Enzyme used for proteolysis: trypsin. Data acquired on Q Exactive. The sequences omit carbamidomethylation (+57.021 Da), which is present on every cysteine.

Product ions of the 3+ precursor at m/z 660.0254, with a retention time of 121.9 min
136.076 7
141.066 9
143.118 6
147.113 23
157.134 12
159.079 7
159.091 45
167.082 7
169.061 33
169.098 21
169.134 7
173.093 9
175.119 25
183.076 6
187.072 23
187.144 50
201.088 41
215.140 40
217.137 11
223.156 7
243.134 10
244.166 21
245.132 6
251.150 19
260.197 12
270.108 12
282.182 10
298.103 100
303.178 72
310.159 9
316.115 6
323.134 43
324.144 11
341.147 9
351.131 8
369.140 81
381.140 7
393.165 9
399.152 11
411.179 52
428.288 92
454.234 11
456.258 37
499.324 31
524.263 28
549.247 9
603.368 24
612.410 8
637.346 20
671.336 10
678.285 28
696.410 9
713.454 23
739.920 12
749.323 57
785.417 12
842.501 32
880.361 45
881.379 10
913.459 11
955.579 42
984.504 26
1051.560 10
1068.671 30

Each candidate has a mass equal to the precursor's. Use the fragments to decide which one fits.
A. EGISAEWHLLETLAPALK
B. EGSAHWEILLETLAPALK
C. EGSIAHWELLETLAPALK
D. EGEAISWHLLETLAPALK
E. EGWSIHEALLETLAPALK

Answer: D
b and y ions with a match: 12 for A, 10 for B, 10 for C, 14 for D and 10 for E.

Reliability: 99%
Fragment ions: b3-H2O = 298.10, y4 = 428.29, b4-H2O = 369.14, int. SWH = 411.18, int. TL-CO = 187.14, imm W = 159.09, y9 = 955.58, int. EA = 201.09, int. TL = 215.14, b2-H2O = 169.06, y8 = 842.50, y5 = 499.32, y10 = 1068.67, int. ISWH = 524.26, y11^2 = 603.37, b2 = 187.07, y1 = 147.11, y7 = 713.45, int. AP = 169.10, int. HL = 251.15, y2 = 260.20, y13^2 = 739.92, int. WH = 324.14, int. LE = 243.13, int. LAP = 282.18, int. EA-CO = 173.09, int. SWH-H2O = 393.17, y12^2 = 696.41, y6 = 612.41, a2 = 159.08, int. HL-CO = 223.16, b3 = 316.12, int. EA-H2O = 183.08